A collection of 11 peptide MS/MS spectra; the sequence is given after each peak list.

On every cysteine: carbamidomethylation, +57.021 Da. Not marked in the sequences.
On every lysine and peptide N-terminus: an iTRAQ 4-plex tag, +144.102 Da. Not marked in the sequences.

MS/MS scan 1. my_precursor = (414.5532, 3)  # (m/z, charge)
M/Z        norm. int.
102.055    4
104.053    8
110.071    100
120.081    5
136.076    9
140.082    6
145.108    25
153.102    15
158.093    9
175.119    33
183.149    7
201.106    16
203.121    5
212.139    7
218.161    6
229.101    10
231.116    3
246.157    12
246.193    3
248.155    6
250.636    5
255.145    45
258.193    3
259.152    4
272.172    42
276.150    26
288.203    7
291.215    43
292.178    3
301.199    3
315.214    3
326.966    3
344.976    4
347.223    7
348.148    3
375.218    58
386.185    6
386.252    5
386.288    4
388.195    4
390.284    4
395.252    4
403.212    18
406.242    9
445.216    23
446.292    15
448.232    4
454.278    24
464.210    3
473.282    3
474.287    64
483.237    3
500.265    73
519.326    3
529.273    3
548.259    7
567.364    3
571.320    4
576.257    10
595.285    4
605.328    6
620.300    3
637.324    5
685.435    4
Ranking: {"MVVMHPMPR": "high"}
Protein match: Multifunctional protein CAD (Cad, B2RQC6)
Organism: Mus musculus
Matched peaks:
y1: 175.12
y2: 272.17
y3: 403.21
y4: 500.27
y4^2+: 250.64
y5: 637.32
b1: 276.15
b2: 375.22
b3: 474.29
b4: 605.33
y1-NH3: 158.09
y2-NH3: 255.15
y3-NH3: 386.19
y4-NH3: 483.24
y5-NH3: 620.30
a1: 248.16
a2: 347.22
a3: 446.29
internal-PM-CO: 201.11
internal-VM-CO: 203.12
internal-PM: 229.10
internal-VM: 231.12
immonium M: 104.05
immonium H: 110.07
intact tag: 145.11

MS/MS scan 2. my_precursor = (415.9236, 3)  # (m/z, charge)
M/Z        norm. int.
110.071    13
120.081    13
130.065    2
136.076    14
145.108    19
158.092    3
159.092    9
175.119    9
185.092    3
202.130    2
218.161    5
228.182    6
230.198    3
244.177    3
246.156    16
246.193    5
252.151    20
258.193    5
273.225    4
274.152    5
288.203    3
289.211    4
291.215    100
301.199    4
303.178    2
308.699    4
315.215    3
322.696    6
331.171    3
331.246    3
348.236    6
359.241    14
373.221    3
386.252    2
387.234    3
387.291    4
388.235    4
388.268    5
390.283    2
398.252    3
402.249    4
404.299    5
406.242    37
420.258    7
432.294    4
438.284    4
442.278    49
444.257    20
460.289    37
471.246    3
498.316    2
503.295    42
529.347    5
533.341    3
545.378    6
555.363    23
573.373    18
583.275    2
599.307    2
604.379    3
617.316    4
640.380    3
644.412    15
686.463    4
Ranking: {"TITIAVPDK": "fairly high"}
Protein match: Lysosome-associated membrane glycoprotein 2 (Lamp2, P17047)
Organism: Mus musculus
Matched peaks:
y1: 291.22
y2: 406.24
y3: 503.30
y3^2+: 252.15
b1: 246.16
b2: 359.24
b3: 460.29
b4: 573.37
b5: 644.41
y2-H2O: 388.24
b3-H2O: 442.28
b4-H2O: 555.36
a1: 218.16
a2: 331.25
a3: 432.29
a4: 545.38
intact tag: 145.11

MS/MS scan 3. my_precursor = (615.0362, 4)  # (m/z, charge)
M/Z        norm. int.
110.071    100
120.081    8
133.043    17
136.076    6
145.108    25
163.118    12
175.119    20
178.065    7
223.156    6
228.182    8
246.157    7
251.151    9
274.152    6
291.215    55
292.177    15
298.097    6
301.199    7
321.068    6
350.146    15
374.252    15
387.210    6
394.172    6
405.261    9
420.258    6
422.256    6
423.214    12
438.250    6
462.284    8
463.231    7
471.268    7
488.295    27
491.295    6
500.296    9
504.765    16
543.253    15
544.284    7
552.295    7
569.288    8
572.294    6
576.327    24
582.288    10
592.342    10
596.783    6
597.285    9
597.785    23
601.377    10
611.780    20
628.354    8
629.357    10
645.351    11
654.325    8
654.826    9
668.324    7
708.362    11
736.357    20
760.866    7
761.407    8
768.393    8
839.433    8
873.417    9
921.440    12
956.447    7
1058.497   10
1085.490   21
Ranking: {"FIGNCHPDHLHCCINM(+15.99)K": "high"}
Protein match: Beta-defensin 11 (Defb11, Q8R2I7)
Organism: Mus musculus
Matched peaks:
y1: 291.22
y2: 438.25
y3: 552.30
b1: 292.18
b2: 405.26
b3: 462.28
b4: 576.33
b5: 736.36
b6: 873.42
b8: 1085.49
b8^2+: 543.25
b9^2+: 611.78
b10^2+: 668.32
y2-CH4SO: 374.25
y3-CH4SO: 488.30
y4-CH4SO: 601.38
y5-CH4SO: 761.41
y6-CH4SO: 921.44
y7-CH4SO: 1058.50
a5: 708.36
internal-HL-CO: 223.16
internal-HL: 251.15
internal-CH: 298.10
internal-CC: 321.07
internal-HPD: 350.15
internal-PDHL: 463.23
immonium H: 110.07
immonium F: 120.08
immonium C(cam): 133.04
intact tag: 145.11

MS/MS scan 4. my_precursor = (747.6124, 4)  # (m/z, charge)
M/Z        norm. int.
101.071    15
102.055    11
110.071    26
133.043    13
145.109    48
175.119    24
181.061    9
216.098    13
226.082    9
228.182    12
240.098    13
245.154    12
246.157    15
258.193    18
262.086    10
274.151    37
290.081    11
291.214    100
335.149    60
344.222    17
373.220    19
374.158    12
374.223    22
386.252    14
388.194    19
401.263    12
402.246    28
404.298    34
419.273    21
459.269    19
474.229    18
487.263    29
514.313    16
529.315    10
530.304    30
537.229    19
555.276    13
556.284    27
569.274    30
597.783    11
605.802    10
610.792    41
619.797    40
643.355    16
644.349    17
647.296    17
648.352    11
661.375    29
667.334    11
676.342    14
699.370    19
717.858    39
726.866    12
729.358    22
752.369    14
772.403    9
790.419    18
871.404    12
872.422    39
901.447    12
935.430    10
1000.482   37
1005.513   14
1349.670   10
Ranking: {"LQQENDQHTLTCEQLSQENQQK": "high"}
Protein match: Cilia- and flagella-associated protein 58 (Cfap58, B2RW38)
Organism: Mus musculus
Matched peaks:
y1: 291.21
y2: 419.27
y4: 661.38
y5: 790.42
y7: 1005.51
b1: 258.19
b2: 386.25
b3: 514.31
b4: 643.36
b6: 872.42
b7: 1000.48
b8^2+: 569.27
b9^2+: 619.80
b10^2+: 676.34
b11^2+: 726.87
b13^2+: 871.40
b14^2+: 935.43
y2-H2O: 401.26
y2-NH3: 402.25
y3-NH3: 530.30
y4-NH3: 644.35
y5-H2O: 772.40
y6-NH3: 901.45
b9-H2O^2+: 610.79
b10-H2O^2+: 667.33
b11-H2O^2+: 717.86
internal-SQ: 216.10
internal-TC: 262.09
internal-CE: 290.08
immonium Q: 101.07
immonium E: 102.06
immonium H: 110.07
immonium C(cam): 133.04
intact tag: 145.11

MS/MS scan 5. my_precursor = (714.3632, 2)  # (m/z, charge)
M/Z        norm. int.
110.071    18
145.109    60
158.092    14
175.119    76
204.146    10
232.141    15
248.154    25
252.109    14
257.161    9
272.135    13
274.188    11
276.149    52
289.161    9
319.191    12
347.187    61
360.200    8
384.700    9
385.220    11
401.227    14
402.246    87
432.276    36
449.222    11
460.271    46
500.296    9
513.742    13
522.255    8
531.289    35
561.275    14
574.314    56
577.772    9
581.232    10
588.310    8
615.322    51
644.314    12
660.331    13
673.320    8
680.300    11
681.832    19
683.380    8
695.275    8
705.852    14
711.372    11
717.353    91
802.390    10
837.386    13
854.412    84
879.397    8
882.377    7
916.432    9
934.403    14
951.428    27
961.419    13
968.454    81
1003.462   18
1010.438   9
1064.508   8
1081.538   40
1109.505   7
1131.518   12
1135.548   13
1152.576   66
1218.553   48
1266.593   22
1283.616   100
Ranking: {"MALNHGEEQVR": "high"}
Protein match: Bisphosphoglycerate mutase (Bpgm, P15327)
Organism: Mus musculus
Matched peaks:
y1: 175.12
y2: 274.19
y3: 402.25
y4: 531.29
y5: 660.33
y6: 717.35
y7: 854.41
y8: 968.45
y9: 1081.54
y10: 1152.58
b1: 276.15
b2: 347.19
b3: 460.27
b4: 574.31
b5: 711.37
b6^2+: 384.70
b7^2+: 449.22
b8^2+: 513.74
b9^2+: 577.77
y1-NH3: 158.09
y2-NH3: 257.16
y3-NH3: 385.22
y7-NH3: 837.39
y8-NH3: 951.43
y9-NH3: 1064.51
y10-NH3: 1135.55
a1: 248.15
a2: 319.19
a3: 432.28
a5: 683.38
precursor-NH3^2+: 705.85
internal-NH: 252.11
immonium H: 110.07
intact tag: 145.11

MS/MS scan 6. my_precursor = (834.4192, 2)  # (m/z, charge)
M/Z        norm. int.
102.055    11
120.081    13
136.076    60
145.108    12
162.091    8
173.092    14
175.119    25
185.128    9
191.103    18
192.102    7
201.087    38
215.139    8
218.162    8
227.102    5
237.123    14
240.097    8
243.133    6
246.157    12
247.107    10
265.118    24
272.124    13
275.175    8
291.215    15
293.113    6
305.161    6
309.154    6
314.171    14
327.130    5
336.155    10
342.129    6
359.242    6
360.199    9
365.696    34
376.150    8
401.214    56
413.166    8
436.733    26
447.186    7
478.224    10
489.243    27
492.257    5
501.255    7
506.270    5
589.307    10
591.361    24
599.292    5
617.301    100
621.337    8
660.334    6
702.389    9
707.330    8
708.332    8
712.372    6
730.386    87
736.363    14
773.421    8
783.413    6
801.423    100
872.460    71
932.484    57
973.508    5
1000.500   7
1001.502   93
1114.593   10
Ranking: {"TLFDDPEDAVFVR": "fairly high"}
Protein match: Leucine rich repeat containing 72 (Lrrc72, A0A1Y7VMI0)
Organism: Mus musculus
Matched peaks:
y1: 175.12
y5: 591.36
y8: 932.48
b1: 246.16
b2: 359.24
b4: 621.34
b5: 736.36
a1: 218.16
immonium E: 102.06
immonium F: 120.08
intact tag: 145.11

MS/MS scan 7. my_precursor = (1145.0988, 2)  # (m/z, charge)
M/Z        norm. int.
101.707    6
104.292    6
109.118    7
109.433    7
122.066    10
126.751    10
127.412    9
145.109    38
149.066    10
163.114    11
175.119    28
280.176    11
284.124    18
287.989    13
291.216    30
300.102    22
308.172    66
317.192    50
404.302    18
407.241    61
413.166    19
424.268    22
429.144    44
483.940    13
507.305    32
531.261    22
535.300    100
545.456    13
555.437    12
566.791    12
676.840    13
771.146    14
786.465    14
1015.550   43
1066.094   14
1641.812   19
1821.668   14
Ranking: {"YVQLPADEVDTQLLQDAAR": "fairly high"}
Protein match: U6 snRNA-associated Sm-like protein LSm2 (Lsm2, O35900)
Organism: Mus musculus
Matched peaks:
y1: 175.12
y3: 317.19
y9: 1015.55
y15: 1641.81
b1: 308.17
b2: 407.24
b3: 535.30
a1: 280.18
a3: 507.31
internal-PAD: 284.12
internal-PADE: 413.17
intact tag: 145.11

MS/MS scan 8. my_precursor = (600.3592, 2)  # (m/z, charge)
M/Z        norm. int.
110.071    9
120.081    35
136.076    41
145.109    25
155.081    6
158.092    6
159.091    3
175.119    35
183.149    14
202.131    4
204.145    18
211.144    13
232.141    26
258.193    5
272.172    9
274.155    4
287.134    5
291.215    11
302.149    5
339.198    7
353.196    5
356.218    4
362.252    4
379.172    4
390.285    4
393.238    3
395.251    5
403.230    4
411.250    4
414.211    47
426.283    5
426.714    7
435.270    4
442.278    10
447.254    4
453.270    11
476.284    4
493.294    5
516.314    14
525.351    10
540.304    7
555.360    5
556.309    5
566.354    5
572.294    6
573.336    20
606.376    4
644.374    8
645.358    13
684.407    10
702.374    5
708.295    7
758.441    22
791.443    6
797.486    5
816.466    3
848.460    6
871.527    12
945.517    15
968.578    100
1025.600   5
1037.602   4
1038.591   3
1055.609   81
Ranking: {"SPLLEIVER": "high"}
Protein match: Twinfilin-1 (Twf1, Q91YR1)
Organism: Mus musculus
Matched peaks:
y1: 175.12
y3: 403.23
y4: 516.31
y5: 645.36
y6: 758.44
y7: 871.53
y8: 968.58
b1: 232.14
b3: 442.28
b4: 555.36
b5: 684.41
b6: 797.49
b8: 1025.60
y1-NH3: 158.09
y2-NH3: 287.13
y8-NH3^2+: 476.28
a1: 204.15
internal-LLE: 356.22
internal-PLLE: 453.27
internal-PLLEI: 566.35
intact tag: 145.11

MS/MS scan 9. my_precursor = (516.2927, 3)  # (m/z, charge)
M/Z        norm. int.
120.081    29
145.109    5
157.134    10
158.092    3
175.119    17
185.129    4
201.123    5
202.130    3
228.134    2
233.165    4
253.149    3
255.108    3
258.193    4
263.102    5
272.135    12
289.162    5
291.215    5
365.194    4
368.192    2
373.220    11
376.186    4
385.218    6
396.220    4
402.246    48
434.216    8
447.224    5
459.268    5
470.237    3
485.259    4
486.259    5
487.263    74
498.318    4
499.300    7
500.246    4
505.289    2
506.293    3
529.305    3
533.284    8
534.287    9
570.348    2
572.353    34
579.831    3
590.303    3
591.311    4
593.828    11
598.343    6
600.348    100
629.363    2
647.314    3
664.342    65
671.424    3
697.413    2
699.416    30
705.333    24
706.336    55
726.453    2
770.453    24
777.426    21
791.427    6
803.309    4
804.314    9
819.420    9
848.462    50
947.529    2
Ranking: {"LDNLVAIFDINR": "high"}
Matched peaks:
y1: 175.12
y2: 289.16
y3: 402.25
y5: 664.34
y6: 777.43
y7: 848.46
y8: 947.53
b1: 258.19
b2: 373.22
b3: 487.26
b4: 600.35
b5: 699.42
b6: 770.45
y1-NH3: 158.09
y2-NH3: 272.14
y3-NH3: 385.22
y4-NH3: 500.25
y5-NH3: 647.31
b3-NH3: 470.24
a3: 459.27
a4: 572.35
a5: 671.42
internal-AI-CO: 157.13
internal-AI: 185.13
internal-NL: 228.13
internal-FD: 263.10
internal-IFD: 376.19
internal-AIFD: 447.22
immonium F: 120.08
intact tag: 145.11

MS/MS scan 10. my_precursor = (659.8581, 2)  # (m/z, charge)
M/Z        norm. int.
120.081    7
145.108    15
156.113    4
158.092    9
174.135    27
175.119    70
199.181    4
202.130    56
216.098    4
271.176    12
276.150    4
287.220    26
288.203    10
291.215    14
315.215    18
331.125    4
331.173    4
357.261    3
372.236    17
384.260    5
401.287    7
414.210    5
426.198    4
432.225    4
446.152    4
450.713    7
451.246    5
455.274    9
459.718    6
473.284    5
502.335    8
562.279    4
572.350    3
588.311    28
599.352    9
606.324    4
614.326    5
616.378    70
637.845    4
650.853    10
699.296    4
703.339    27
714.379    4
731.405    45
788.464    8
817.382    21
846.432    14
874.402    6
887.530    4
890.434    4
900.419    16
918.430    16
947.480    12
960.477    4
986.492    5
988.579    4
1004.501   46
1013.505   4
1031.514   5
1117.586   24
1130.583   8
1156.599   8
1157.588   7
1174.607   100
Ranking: {"GLGTDDNTLIR": "high"}
Protein match: Annexin A4 (Anxa4, P97429)
Organism: Mus musculus
Matched peaks:
y1: 175.12
y2: 288.20
y3: 401.29
y4: 502.34
y5: 616.38
y6: 731.41
y7: 846.43
y8: 947.48
y9: 1004.50
y10: 1117.59
b1: 202.13
b2: 315.22
b3: 372.24
b4: 473.28
b5: 588.31
b6: 703.34
b7: 817.38
b8: 918.43
b9: 1031.51
y1-NH3: 158.09
y2-NH3: 271.18
y3-NH3: 384.26
y5-NH3: 599.35
y6-NH3: 714.38
y9-H2O: 986.49
b4-H2O: 455.27
b8-H2O: 900.42
b9-H2O: 1013.51
a1: 174.14
a2: 287.22
a8: 890.43
precursor-H2O^2+: 650.85
internal-NT: 216.10
internal-DNT: 331.13
internal-TDDN: 446.15
intact tag: 145.11

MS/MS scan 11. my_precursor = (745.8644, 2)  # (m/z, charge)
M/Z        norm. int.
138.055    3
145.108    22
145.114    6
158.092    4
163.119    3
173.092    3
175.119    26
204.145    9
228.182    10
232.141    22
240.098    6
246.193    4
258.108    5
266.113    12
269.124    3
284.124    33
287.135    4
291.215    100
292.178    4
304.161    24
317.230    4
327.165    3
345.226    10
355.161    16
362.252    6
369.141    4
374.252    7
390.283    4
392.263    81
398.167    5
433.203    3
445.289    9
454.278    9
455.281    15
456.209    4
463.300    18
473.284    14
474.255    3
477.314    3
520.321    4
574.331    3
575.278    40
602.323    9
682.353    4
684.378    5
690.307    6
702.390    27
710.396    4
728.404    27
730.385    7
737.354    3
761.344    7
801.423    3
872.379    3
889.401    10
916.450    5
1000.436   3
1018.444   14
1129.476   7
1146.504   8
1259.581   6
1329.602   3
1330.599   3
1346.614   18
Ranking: {"SLQEQADAAEER": "high"}
Protein match: Tropomyosin 1, alpha (Tpm1, E9Q455)
Organism: Mus musculus
Matched peaks:
y1: 175.12
y2: 304.16
y3: 433.20
y5: 575.28
y6: 690.31
y7: 761.34
y8: 889.40
y9: 1018.44
y10: 1146.50
y11: 1259.58
b1: 232.14
b2: 345.23
b3: 473.28
b4: 602.32
b5: 730.39
b6: 801.42
b7: 916.45
y1-NH3: 158.09
y2-NH3: 287.14
y8-NH3: 872.38
y9-H2O: 1000.44
y10-NH3: 1129.48
a1: 204.15
a2: 317.23
a3: 445.29
a4: 574.33
a5: 702.39
precursor-NH3^2+: 737.35
internal-ADA: 258.11
intact tag: 145.11

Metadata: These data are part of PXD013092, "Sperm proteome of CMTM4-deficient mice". organism=Mus musculus. Sample conditions: material: sperm; itraq mix: Cmtm4 knockout and wild type. The peptides come from proteins digested with trypsin. Tandem mass spectra were obtained on Q Exactive.